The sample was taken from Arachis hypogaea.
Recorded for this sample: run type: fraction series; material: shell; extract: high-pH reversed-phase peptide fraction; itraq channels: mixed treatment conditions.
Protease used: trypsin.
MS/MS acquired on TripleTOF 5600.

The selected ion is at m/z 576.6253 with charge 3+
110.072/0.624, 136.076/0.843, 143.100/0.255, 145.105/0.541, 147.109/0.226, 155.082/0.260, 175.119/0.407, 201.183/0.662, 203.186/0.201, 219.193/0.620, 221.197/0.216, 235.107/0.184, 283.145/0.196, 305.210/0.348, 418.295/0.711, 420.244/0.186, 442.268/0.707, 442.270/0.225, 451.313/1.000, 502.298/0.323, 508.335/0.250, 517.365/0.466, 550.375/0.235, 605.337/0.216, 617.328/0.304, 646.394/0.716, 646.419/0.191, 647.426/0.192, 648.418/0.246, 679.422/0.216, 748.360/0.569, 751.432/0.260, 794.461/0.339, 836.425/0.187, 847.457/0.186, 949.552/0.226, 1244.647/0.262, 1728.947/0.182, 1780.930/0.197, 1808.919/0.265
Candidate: [iTRAQ8plex]-HYFEVMDIVDR [firm, 99%]
Modifications: an iTRAQ 8-plex tag on the N-terminus | Precursor mass error: -6.6 ppm | Cleavages seen: 6 of 10 | Measured neutral mass: 1726.854 Da
Peak annotations: 110.072 -> immonium H | 136.076 -> immonium Y | 175.119 -> y1 | 442.270 -> b1 | 502.298 -> y4 | 605.337 -> b2 | 617.328 -> y5 | 748.360 -> y6